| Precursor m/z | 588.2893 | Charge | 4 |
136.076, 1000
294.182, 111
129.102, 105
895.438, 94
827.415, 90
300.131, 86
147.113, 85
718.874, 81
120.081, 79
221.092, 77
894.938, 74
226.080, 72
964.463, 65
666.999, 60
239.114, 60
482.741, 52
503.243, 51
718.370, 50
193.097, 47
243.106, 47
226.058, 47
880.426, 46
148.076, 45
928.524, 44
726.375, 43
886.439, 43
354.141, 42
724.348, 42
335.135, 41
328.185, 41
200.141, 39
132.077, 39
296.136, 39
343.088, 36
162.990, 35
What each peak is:
ion	m/z
y1	147.113
y2	294.182
y6	726.375
y7	827.415
y8	964.463
y8++	482.741
y13++	718.370
y16++	894.938
b2	221.092
b3	335.135
y1-H2O	129.102
y16-NH3++	886.439
a2	193.097
int. HT	239.114
int. NQ	243.106
int. HSA	296.136
int. GNQ	300.131
int. SEH	354.141
immonium F	120.081
immonium Y	136.076
y13++ 13C	718.874
y16++ 13C	895.438
Interpretation: YGNQVSEHTLGTVHTHSAHFK
ID confidence: highly likely
Mods: none
Formula: C103H152N32O32
Precursor mass error: +1.3 ppm
Share of listed intensity explained: 80%
Protein: Amine oxidase [copper-containing] 3 (AOC3, Q16853)
Protein positions: 507-527
Measured neutral mass: 2349.128 Da
Residues whose order the peaks leave open: Y1-G2, Q4-V5, S6-H8, T9-V13, H16-H19

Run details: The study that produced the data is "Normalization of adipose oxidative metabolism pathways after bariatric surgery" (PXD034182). The origin of the sample is Homo sapiens. The sample: material: subcutaneous abdominal adipose tissue; clinical group: morbid obesity; time: baseline (at surgery). The digesting enzyme was trypsin. The peptide ions were fragmented by HCD; the mass spectrometer was Q Exactive HF.